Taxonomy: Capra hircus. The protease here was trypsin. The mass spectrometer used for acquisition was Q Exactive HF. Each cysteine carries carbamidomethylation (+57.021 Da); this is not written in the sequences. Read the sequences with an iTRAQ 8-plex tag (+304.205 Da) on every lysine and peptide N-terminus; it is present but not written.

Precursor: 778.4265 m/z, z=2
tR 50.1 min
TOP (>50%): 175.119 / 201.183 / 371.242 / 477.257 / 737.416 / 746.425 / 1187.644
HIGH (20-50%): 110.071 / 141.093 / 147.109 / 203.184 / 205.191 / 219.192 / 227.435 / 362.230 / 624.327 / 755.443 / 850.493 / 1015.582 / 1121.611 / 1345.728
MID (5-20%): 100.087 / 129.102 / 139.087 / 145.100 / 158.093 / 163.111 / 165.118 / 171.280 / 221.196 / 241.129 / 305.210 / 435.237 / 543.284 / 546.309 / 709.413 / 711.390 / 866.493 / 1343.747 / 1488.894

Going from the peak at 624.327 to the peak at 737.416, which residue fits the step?
The spacing of 113.089 matches leucine or isoleucine (L/I), whose residue mass is 113.084.

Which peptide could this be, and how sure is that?
GDFILVGDLM[+15.9949]R - firm

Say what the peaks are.
b2+ (477.26), prec-CH4SO++ (746.43), y3-CH4SO+ (371.24), b4+ (737.42), y1+ (175.12), b3+ (624.33), b5+ (850.49), y7-CH4SO+ (755.44), b8+ (1121.61), b1+ (362.23), a4+ (709.41), y3+ (435.24), y1-NH3+ (158.09), y5-CH4SO+ (543.28), cleaved tag (305.21)